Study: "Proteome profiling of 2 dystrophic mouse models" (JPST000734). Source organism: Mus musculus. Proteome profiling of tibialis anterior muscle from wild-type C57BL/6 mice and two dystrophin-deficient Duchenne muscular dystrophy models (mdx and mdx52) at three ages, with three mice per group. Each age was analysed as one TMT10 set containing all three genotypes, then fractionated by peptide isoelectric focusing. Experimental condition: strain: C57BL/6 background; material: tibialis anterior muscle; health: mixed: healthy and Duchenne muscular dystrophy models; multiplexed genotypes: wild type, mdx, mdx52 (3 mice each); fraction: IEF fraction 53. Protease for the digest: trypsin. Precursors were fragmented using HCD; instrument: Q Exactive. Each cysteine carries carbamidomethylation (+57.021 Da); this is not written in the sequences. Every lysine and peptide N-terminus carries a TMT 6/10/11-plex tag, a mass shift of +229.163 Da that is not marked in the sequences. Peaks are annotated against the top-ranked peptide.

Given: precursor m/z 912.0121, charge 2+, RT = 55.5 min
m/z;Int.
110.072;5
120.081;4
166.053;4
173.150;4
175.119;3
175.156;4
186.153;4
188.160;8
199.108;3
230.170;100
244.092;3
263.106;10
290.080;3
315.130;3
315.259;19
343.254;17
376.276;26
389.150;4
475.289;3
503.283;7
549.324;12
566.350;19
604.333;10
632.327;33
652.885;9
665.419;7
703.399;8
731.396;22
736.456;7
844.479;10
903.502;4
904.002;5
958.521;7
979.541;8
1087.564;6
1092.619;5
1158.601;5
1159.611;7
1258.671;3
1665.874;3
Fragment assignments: y(1) at 376.276, y(2) at 566.350, y(3) at 665.419, y(4) at 736.456, y(6) at 979.541, y(7) at 1092.619, b(1) at 343.254, b(2) at 503.283, b(3) at 632.327, b(4) at 731.396, b(5) at 844.479, b(6) at 958.521, b(7) at 1087.564, b(8) at 1158.601, y(2)-NH3 at 549.324, a(1) at 315.259, a(2) at 475.289, a(3) at 604.333, a(4) at 703.399, p-NH3^2 at 903.502, int NE at 244.092, int CE at 290.080, int NEA at 315.130, int CEV at 389.150, intact tag at 230.170, p-NH3^2 isotope at 904.002, b(8) isotope at 1159.611
First choice: ICEVINEAVW[Trp->Kynurenin]K [fairly high, 90%]
Chemical formula: C76[13C]8H137N17[15N]2O23S; Calculated mass: 1822.0065 Da; Precursor error: +1.8 ppm; Matched intensity: 85%; Cleavages seen: 10 of 10; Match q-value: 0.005; Source protein: Tripeptidyl-peptidase 2 (Tpp2, Q64514); Protein positions: 341-351; Measured neutral mass: 1822.010 Da; Order not fixed by the main ion series: none